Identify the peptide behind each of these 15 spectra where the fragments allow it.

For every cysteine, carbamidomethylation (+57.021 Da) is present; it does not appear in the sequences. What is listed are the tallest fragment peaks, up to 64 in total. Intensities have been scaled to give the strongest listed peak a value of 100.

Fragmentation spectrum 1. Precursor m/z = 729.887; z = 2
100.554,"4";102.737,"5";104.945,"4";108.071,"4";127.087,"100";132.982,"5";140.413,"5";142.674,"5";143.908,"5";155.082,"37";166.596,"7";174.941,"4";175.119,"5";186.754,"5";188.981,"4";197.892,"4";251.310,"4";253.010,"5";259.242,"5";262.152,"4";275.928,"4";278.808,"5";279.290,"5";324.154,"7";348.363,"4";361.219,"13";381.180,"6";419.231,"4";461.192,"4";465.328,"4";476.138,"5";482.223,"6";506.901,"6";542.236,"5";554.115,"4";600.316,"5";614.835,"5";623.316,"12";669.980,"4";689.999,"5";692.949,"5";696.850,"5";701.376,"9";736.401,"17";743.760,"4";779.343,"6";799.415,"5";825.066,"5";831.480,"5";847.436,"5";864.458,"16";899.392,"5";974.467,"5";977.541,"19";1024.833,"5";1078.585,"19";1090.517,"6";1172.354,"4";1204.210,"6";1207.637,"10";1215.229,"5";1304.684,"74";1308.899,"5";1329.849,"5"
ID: GPPETLQIFDVSR, near certain, 99%
Matched intensity: 62%; Bonds covered: 11 of 12; Observed mass: 1457.759 Da
Fragment ions: 127.087 a2 | 155.082 b2 | 175.119 y1 | 262.152 y2 | 324.154 PPE internal | 361.219 y3 | 381.180 b4 | 482.223 b5 | 623.316 y5 | 701.376 y12^2+ | 736.401 y6 | 847.436 y7-17 | 864.458 y7 | 977.541 y8 | 1078.585 y9 | 1207.637 y10 | 1304.684 y11

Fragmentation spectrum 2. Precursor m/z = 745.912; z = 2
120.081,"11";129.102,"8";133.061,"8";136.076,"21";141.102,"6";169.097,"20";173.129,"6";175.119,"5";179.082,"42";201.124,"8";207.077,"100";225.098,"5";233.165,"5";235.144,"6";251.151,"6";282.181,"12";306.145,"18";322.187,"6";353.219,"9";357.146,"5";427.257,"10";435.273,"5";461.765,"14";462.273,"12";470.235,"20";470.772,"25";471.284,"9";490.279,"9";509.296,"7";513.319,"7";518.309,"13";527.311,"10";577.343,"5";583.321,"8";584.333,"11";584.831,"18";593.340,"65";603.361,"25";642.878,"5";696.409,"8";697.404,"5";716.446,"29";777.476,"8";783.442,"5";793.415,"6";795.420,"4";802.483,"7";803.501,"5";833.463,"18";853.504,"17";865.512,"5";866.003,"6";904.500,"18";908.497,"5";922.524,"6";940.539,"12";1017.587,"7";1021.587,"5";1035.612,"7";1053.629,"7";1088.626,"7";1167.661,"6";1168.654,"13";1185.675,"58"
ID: [Carbamyl]-YVPAIAHLIHSLN, near certain, 99%
Matched intensity: 69%; Bonds covered: 10 of 12; Observed mass: 1489.809 Da
Fragment ions: 133.061 y1 | 136.076 Y immonium | 141.102 PA-28 internal | 169.097 PA internal | 173.129 SL-28 internal | 179.082 a1 | 201.124 SL internal | 207.077 b1 | 225.098 HS internal | 251.151 HL internal | 282.181 PAI internal | 306.145 b2 | 322.187 IAH internal | 353.219 PAIA internal | 435.273 IAHL internal | 470.235 y4 | 490.279 PAIAH internal | 509.296 y9^2+ | 583.321 y5 | 584.333 y11-18^2+ | 584.831 y11-17^2+ | 593.340 y11^2+ | 603.361 PAIAHL internal | 642.878 y12^2+ | 696.409 y6 | 795.420 b7 | 833.463 y7 | 904.500 y8 | 908.497 b8 | 1017.587 y9 | 1021.587 b9 | 1088.626 y10 | 1167.661 y11-18 | 1168.654 y11-17 | 1185.675 y11

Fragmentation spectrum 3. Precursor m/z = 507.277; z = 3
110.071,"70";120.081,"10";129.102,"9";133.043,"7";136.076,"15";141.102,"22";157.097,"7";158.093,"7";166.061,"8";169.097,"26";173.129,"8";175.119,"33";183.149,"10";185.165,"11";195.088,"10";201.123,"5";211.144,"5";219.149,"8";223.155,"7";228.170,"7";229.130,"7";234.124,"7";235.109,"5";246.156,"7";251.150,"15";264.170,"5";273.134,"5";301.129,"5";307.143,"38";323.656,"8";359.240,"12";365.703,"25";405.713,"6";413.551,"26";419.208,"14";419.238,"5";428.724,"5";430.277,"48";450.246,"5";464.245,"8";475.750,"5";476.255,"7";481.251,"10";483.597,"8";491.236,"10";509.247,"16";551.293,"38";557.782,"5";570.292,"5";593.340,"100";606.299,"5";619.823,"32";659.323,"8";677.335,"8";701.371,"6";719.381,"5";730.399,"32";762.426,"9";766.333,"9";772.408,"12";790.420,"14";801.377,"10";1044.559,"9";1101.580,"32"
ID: APLHGGGSLHYALAR, near certain, 99%
Matched intensity: 74%; Bonds covered: 12 of 14; Observed mass: 1518.809 Da
Fragment ions: 110.071 H immonium | 136.076 Y immonium | 141.102 a2 | 158.093 y1-17 | 169.097 b2 | 173.129 SL-28 internal | 175.119 y1 | 183.149 PL-28 internal | 195.088 HG internal | 201.123 SL internal | 211.144 PL internal | 223.155 LH-28 internal | 229.130 y2-17 | 235.109 YA internal | 246.156 y2 | 251.150 LH internal | 264.170 b3-18 | 273.134 HY-28 internal | 301.129 HY internal | 359.240 y3 | 365.703 y6^2+ | 413.551 y12^3+ | 419.238 b4 | 430.277 y4 | 464.245 b10^2+ | 483.597 y14^3+ | 551.293 y11^2+ | 593.340 y5 | 619.823 y12^2+ | 659.323 b8-18 | 677.335 b8 | 730.399 y6 | 762.426 a9 | 772.408 b9-18 | 790.420 b9 | 1044.559 y10 | 1101.580 y11

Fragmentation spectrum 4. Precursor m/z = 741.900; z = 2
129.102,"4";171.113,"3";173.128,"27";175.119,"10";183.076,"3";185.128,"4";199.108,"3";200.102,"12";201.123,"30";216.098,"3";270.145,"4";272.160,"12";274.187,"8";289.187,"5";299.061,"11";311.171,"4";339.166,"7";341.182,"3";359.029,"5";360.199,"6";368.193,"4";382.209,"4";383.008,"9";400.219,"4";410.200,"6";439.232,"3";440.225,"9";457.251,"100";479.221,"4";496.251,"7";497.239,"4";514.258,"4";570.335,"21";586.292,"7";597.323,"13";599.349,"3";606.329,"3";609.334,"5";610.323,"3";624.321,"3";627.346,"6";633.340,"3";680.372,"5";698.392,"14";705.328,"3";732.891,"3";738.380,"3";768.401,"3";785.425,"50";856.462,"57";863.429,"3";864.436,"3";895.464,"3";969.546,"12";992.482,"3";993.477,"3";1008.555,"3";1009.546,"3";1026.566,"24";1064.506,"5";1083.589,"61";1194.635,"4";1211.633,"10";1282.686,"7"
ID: SLAQGGLASQLPGQR, near certain, 99%
Matched intensity: 70%; Bonds covered: 9 of 14; Observed mass: 1481.785 Da
Fragment ions: 171.113 GL internal | 173.128 a2 | 175.119 y1 | 185.128 LA internal | 200.102 AQ internal | 201.123 b2 | 216.098 SQ internal | 272.160 b3 | 360.199 y3 | 382.209 b4-18 | 400.219 b4 | 439.232 b5-18 | 440.225 y4-17 | 457.251 y4 | 496.251 b6-18 | 497.239 b6-17 | 514.258 b6 | 570.335 y5 | 597.323 y12-18^2+ | 599.349 a7 | 606.329 y12^2+ | 609.334 b7-18 | 610.323 b7-17 | 627.346 b7 | 680.372 b8-18 | 856.462 y8 | 895.464 b10-18 | 969.546 y9 | 1008.555 b11-18 | 1026.566 b11 | 1083.589 y11 | 1282.686 y13

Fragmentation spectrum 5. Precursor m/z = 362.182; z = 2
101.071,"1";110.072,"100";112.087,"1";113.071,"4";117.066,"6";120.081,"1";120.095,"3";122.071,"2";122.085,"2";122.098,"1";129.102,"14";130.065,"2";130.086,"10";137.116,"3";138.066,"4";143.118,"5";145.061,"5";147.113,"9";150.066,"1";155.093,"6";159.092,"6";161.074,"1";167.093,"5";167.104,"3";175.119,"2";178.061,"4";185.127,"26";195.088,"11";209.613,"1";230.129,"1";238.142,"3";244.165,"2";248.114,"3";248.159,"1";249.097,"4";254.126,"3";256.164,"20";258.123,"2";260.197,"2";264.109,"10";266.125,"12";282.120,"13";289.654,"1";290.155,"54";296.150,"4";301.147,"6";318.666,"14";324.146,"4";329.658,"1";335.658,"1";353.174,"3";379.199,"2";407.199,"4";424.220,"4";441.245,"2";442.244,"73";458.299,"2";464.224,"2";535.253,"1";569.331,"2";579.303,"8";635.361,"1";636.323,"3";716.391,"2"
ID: SGHHTGK, likely, 80% or other, long shot, 20%
Observed mass: 722.349 Da
Fragment ions: 110.072 H immonium | 117.066 a2 | 129.102 y1-18 | 130.086 y1-17 | 145.061 b2 | 147.113 y1 | 167.093 GH-28 internal | 195.088 GH internal | 254.126 a3 | 264.109 b3-18 | 282.120 b3 | 290.155 y5^2+ | 318.666 y6^2+ | 353.174 precursor-18^2+ | 442.244 y4 | 579.303 y5 | 636.323 y6

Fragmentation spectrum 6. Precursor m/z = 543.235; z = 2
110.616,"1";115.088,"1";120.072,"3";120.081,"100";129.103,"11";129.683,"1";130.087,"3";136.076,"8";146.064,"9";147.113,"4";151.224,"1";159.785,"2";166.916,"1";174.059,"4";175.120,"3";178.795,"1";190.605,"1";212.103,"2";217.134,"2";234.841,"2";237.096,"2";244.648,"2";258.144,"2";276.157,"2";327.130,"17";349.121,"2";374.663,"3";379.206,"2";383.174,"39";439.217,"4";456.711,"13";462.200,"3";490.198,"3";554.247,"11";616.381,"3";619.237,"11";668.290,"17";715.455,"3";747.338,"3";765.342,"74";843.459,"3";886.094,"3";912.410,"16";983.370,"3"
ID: [Acetyl]-MFPNDYEK, near certain, 99%
Matched intensity: 89%; Bonds covered: 7 of 7; Observed mass: 1084.455 Da
Fragment ions: 120.081 F immonium | 129.103 y1-18 | 130.087 y1-17 | 136.076 Y immonium | 146.064 a1 | 147.113 y1 | 174.059 b1 | 212.103 PN internal | 258.144 y2-18 | 276.157 y2 | 327.130 PND internal | 374.663 y6-17^2+ | 383.174 y6^2+ | 439.217 y3 | 456.711 y7^2+ | 490.198 PNDY internal | 554.247 y4 | 619.237 PNDYE internal | 668.290 y5 | 747.338 y6-18 | 765.342 y6 | 912.410 y7

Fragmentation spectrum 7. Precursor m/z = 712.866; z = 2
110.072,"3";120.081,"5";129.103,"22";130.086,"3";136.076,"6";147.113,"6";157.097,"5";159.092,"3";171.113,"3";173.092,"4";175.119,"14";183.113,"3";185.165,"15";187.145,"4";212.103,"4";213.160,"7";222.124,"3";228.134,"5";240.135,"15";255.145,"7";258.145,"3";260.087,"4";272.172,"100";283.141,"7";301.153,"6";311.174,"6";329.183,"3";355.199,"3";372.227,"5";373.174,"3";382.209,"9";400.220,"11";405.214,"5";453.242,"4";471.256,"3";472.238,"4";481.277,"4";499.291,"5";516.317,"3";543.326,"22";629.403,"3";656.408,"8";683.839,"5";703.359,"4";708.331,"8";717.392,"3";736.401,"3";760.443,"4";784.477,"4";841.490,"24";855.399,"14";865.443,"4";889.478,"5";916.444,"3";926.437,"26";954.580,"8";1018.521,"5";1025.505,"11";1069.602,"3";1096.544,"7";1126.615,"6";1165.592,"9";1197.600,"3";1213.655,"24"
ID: VGATAVAFSSFDPR, near certain, 99%
Matched intensity: 54%; Bonds covered: 9 of 13; Observed mass: 1423.717 Da
Fragment ions: 120.081 F immonium | 129.103 a2 | 157.097 b2 | 171.113 AV internal | 173.092 AT internal | 175.119 y1 | 228.134 b3 | 255.145 y2-17 | 272.172 y2 | 301.153 GATA internal | 311.174 b4-18 | 329.183 b4 | 372.227 a5 | 382.209 b5-18 | 400.220 b5 | 405.214 VAFS internal | 481.277 b6-18 | 499.291 b6 | 708.331 y6 | 717.392 b8 | 855.399 y7 | 926.437 y8 | 1025.505 y9 | 1096.544 y10 | 1197.600 y11

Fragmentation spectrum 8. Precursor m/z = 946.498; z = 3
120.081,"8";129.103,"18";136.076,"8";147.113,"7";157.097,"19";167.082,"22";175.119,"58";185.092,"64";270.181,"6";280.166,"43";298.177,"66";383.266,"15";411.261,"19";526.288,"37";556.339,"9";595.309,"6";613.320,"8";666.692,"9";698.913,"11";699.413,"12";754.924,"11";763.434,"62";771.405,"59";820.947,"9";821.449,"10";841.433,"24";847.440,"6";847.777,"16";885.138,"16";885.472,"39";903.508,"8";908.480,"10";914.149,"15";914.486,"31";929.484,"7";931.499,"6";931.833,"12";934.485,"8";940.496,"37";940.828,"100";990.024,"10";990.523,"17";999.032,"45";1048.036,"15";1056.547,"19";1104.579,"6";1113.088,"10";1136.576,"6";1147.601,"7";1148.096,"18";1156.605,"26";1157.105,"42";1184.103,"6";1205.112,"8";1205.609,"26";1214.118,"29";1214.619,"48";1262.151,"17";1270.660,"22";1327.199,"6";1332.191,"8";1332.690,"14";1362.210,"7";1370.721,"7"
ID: PSILDSLDLNEDEREVLINNINRR, near certain, 99%
Matched intensity: 87%; Bonds covered: 14 of 23; Observed mass: 2836.472 Da
Fragment ions: 157.097 a2 | 167.082 b2-18 | 175.119 y1 | 185.092 b2 | 270.181 a3 | 280.166 b3-18 | 298.177 b3 | 383.266 a4 | 411.261 b4 | 526.288 b5 | 556.339 y9^2+ | 595.309 b6-18 | 613.320 b6 | 698.913 y11^2+ | 699.413 y11^2+ isotope | 754.924 y12-17^2+ | 763.434 y12^2+ | 820.947 y13^2+ | 821.449 y13^2+ isotope | 841.433 b8 | 847.440 y21^3+ | 847.777 y21^3+ isotope | 885.138 y22^3+ | 885.472 y14^2+ | 914.149 y23^3+ | 914.486 y23^3+ isotope | 940.496 precursor-18^3+ | 940.828 precursor-17^3+ | 990.024 y16-18^2+ | 990.523 y16-17^2+ | 999.032 y16^2+ | 1048.036 y17-17^2+ | 1056.547 y17^2+ | 1104.579 y18-17^2+ | 1113.088 y18^2+ | 1147.601 y19-18^2+ | 1148.096 y19-17^2+ | 1156.605 y19^2+ | 1157.105 y19^2+ isotope | 1205.112 y20-18^2+ | 1205.609 y20-17^2+ | 1214.118 y20^2+ | 1214.619 y20^2+ isotope | 1262.151 y21-17^2+ | 1270.660 y21^2+ | 1327.199 y22^2+ | 1332.191 b23^2+ | 1332.690 b23^2+ isotope | 1362.210 y23-17^2+ | 1370.721 y23^2+

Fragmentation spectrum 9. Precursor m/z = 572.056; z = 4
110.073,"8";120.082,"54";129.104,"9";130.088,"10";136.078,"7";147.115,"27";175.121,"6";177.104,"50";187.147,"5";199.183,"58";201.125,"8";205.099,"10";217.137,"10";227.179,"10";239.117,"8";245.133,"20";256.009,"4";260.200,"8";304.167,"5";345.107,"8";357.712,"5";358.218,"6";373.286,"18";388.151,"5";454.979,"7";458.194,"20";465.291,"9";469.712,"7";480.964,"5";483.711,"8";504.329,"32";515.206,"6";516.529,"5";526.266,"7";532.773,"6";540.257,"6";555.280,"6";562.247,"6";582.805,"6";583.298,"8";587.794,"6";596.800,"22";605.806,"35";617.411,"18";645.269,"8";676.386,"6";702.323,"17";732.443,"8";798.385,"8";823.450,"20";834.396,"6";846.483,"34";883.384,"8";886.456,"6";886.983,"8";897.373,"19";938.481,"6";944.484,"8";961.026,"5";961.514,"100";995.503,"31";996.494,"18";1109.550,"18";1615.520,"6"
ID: [Carbamyl]-RHPKYNRDTLDNDIMLIK, very likely, 90%
Matched intensity: 35%; Bonds covered: 8 of 17; Observed mass: 2284.195 Da
Fragment ions: 110.073 H immonium | 129.104 y1-18 | 130.088 y1-17 | 136.078 Y immonium | 147.115 y1 | 187.147 y3^2+ | 260.200 y2 | 345.107 DND internal | 358.218 IML internal | 373.286 y3 | 458.194 LDND internal | 504.329 y4 | 617.411 y5 | 732.443 y6 | 846.483 y7 | 944.484 y8-17 | 961.514 y8

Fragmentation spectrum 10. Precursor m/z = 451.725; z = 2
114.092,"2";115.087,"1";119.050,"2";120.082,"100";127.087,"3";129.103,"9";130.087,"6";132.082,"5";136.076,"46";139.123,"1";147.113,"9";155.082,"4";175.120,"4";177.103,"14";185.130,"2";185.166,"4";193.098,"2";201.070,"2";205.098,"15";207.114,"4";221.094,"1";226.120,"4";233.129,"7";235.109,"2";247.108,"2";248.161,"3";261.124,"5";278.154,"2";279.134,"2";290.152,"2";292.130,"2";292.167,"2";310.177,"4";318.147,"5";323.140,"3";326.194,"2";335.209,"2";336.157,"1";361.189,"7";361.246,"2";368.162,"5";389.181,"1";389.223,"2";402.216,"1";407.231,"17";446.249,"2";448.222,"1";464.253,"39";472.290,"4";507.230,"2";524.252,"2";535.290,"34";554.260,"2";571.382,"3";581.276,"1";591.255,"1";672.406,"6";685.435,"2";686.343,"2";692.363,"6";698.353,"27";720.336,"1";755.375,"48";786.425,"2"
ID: FGYAGPYK, near certain, 99%
Matched intensity: 82%; Bonds covered: 7 of 7; Observed mass: 901.435 Da
Fragment ions: 120.082 F immonium | 127.087 GP-28 internal | 129.103 y1-18 | 130.087 y1-17 | 136.076 Y immonium | 147.113 y1 | 155.082 GP internal | 177.103 a2 | 193.098 GY-28 internal | 205.098 b2 | 207.114 YA-28 internal | 221.094 GY internal | 226.120 AGP internal | 233.129 PY-28 internal | 235.109 YA internal | 261.124 PY internal | 292.130 GYA internal | 292.167 y2-18 | 310.177 y2 | 318.147 GPY internal | 368.162 b3 | 389.181 YAGP internal | 407.231 y3 | 464.253 y4 | 535.290 y5 | 698.353 y6 | 755.375 y7

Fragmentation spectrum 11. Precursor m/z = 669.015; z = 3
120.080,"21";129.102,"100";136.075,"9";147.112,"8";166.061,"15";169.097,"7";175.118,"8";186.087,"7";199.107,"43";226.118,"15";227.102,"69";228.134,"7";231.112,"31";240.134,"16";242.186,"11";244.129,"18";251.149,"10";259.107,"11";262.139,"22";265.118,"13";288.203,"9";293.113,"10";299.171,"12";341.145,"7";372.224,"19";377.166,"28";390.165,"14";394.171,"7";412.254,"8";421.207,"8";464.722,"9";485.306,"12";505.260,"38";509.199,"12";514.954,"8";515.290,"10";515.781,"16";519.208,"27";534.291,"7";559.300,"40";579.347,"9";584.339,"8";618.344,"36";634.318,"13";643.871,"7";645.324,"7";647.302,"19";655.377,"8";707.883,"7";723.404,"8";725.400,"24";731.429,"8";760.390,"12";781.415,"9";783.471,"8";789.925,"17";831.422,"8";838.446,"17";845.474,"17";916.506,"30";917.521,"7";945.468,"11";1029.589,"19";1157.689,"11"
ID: [Gln->pyro-Glu]-QFAPEYEKIANILKDKD, near certain, 99%
Matched intensity: 53%; Bonds covered: 14 of 16; Observed mass: 2004.023 Da
Fragment ions: 120.080 F immonium | 136.075 Y immonium | 231.112 a2 | 244.129 y2-18 | 259.107 b2 | 262.139 y2 | 299.171 IAN internal | 372.224 KDK internal | 377.166 y3 | 390.165 PEY internal | 412.254 IANI internal | 421.207 YEK internal | 485.306 LKDK internal | 505.260 y4 | 519.208 PEYE internal | 534.291 YEKI internal | 559.300 y14^3+ | 579.347 y10^2+ | 618.344 y5 | 643.871 y11^2+ | 647.302 PEYEK internal | 725.400 y12^2+ | 731.429 y6 | 760.390 PEYEKI internal | 781.415 y13-17^2+ | 789.925 y13^2+ | 838.446 y14^2+ | 845.474 y7 | 916.506 y8 | 1029.589 y9 | 1157.689 y10

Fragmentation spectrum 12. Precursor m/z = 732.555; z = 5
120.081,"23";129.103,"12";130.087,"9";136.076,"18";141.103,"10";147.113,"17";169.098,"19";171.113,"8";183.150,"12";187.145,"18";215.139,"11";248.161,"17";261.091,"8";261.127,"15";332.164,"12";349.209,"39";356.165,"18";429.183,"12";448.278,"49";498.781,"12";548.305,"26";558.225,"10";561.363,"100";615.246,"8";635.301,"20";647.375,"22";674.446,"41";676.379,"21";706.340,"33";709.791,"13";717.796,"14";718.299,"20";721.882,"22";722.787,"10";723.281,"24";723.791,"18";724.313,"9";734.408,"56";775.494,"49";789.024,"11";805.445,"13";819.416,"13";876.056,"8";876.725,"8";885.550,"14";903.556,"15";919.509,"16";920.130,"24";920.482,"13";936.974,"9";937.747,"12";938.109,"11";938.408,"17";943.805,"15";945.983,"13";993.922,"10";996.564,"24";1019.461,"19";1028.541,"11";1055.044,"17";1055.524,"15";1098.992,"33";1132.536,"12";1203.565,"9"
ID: [Acetyl]-EDCIKSKPKVDSDHCFPLPAMEEGATILVTTK, very likely, 90%
Matched intensity: 36%; Bonds covered: 8 of 31; Observed mass: 3657.739 Da
Fragment ions: 120.081 F immonium | 129.103 y1-18 | 130.087 y1-17 | 147.113 y1 | 248.161 y2 | 349.209 y3 | 429.183 PAME internal | 448.278 y4 | 558.225 PAMEE internal | 561.363 y5 | 615.246 PAMEEG internal | 674.446 y6 | 721.882 y14-18^2+ | 775.494 y7 | 885.550 y9-18 | 903.556 y9

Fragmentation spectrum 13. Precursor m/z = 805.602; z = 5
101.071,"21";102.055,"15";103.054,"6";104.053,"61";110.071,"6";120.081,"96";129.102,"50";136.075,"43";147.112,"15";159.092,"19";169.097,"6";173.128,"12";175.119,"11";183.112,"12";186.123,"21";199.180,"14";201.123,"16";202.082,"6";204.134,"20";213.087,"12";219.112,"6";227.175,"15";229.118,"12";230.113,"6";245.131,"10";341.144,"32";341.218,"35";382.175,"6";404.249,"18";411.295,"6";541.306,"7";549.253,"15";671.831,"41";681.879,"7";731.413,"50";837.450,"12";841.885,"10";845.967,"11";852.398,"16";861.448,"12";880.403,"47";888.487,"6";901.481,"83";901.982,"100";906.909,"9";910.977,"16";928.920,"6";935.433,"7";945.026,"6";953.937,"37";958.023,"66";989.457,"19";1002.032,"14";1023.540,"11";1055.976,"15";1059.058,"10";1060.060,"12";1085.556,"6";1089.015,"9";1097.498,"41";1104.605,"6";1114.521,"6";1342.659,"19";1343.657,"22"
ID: ATGKPPQYIAVHVVPDQLMAFGGSSEPCALCSLHSIGK as its M+1 isotope, very likely, 90%
Matched intensity: 75%; Bonds covered: 15 of 37; Observed mass: 4022.974 Da (M+1 peak)
Fragment ions: 101.071 Q immonium | 102.055 E immonium | 104.053 M immonium | 110.071 H immonium | 120.081 F immonium | 129.102 y1-18 | 136.075 Y immonium | 147.112 y1 | 173.128 SL-28 internal | 183.112 SL-18 internal | 186.123 y2-18 | 201.123 SL internal | 202.082 GGS internal | 204.134 y2 | 213.087 PD internal | 219.112 AF internal | 230.113 b3 | 245.131 LM internal | 341.144 PDQ internal | 404.249 y4 | 541.306 y5 | 549.253 y15^3+ | 671.831 y12^2+ | 681.879 b13^2+ | 731.413 b14^2+ | 837.450 b16^2+ | 880.403 y17^2+ | 901.481 b17^2+ | 901.982 b17^2+ isotope | 953.937 y18^2+ | 958.023 b18^2+ | 989.457 y19^2+ | 1023.540 b19^2+ | 1059.058 b20^2+ | 1342.659 y12 | 1343.657 y12 isotope

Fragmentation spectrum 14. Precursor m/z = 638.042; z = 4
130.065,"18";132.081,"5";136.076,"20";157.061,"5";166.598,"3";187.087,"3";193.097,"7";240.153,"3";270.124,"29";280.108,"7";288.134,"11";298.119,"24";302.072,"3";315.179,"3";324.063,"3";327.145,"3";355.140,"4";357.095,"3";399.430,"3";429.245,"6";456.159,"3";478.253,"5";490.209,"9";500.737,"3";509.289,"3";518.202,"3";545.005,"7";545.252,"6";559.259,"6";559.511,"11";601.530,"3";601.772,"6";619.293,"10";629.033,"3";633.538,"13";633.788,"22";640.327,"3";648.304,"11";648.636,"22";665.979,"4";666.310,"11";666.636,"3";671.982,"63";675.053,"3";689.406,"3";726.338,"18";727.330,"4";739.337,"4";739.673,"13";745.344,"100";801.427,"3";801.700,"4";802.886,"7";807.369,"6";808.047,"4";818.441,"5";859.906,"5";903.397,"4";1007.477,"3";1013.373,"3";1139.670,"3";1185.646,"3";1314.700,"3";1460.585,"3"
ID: EWGYASHNGPDHWHELFPNAKG, very likely, 90%
Matched intensity: 63%; Bonds covered: 8 of 21; Observed mass: 2548.139 Da
Fragment ions: 136.076 Y immonium | 288.134 a2 | 298.119 b2-18 | 355.140 b3-18 | 518.202 b4-18 | 545.005 y19^4+ | 545.252 y19^4+ isotope | 559.259 y20^4+ | 559.511 y20^4+ isotope | 619.293 y16^3+ | 633.538 precursor-18^4+ | 633.788 precursor-17^4+ | 648.304 y17^3+ | 648.636 y17^3+ isotope | 671.982 y18^3+ | 726.338 y19^3+ | 745.344 y20^3+ | 802.886 y14^2+ | 807.369 y21^3+ | 859.906 y15^2+ | 1007.477 y18^2+

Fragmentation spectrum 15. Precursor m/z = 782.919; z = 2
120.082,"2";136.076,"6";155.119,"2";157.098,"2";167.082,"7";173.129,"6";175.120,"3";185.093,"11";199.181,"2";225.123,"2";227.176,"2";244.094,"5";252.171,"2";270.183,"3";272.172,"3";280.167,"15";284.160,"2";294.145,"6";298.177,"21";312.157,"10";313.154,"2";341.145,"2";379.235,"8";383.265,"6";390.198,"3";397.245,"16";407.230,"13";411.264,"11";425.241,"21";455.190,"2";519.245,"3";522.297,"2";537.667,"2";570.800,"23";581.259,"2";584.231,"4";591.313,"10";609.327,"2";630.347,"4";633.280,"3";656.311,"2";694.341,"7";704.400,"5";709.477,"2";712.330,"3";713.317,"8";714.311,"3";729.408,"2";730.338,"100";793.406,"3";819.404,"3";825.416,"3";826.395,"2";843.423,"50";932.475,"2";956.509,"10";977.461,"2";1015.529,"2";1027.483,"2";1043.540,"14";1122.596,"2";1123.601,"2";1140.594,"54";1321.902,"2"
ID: [Gln->pyro-Glu]-QLSLPSILPNENEK, near certain, 99%
Matched intensity: 85%; Bonds covered: 10 of 13; Observed mass: 1563.823 Da
Fragment ions: 157.098 PS-28 internal | 167.082 PS-18 internal | 185.093 PS internal | 199.181 IL-28 internal | 225.123 b2 | 227.176 IL internal | 244.094 NE internal | 280.167 SLP-18 internal | 284.160 a3 | 294.145 b3-18 | 298.177 SLP internal | 312.157 b3 | 341.145 PNE internal | 390.198 y3 | 397.245 a4 | 407.230 b4-18 | 411.264 LSLP internal | 425.241 b4 | 455.190 PNEN internal | 519.245 y4 | 522.297 b5 | 570.800 y10^2+ | 584.231 PNENE internal | 591.313 b6-18 | 609.327 b6 | 633.280 y5 | 704.400 b7-18 | 712.330 y6-18 | 713.317 y6-17 | 730.338 y6 | 825.416 y7-18 | 826.395 y7-17 | 843.423 y7 | 956.509 y8 | 1043.540 y9 | 1122.596 y10-18 | 1123.601 y10-18 isotope | 1140.594 y10

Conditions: Sample origin: Homo sapiens. Fragmentation type: HCD.